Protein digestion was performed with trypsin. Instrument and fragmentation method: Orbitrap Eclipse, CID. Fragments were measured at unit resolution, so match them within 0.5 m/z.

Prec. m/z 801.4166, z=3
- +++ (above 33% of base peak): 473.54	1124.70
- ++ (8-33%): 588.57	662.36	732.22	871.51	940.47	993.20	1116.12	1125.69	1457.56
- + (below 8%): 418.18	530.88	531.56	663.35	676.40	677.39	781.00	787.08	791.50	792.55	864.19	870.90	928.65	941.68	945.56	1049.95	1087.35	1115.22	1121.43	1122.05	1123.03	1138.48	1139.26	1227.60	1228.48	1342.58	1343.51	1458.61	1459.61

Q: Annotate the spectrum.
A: {"y5++": 473.54, "y10++": 732.22, "y7++": 588.57, "b10": 1457.56, "b5": 940.47, "b3": 662.36, "y14++": 993.20, "y12++": 870.90, "y3": 676.40, "b10 13C": 1458.61, "y6++": 530.88, "b12++": 864.19, "b8": 1227.60, "y5": 945.56, "b9": 1342.58, "b3 13C": 663.35, "b8 13C": 1228.48, "b1": 418.18, "b9 13C": 1343.51, "y3 13C": 677.39}

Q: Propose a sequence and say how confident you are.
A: {"[TMTpro]-IEDYDTADDDLRPQK[TMTpro]": "confident, 99%"}

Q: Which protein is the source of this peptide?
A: Rhodopsin kinase GRK1 (Grk1, Q9WVL4), residues 92 to 106.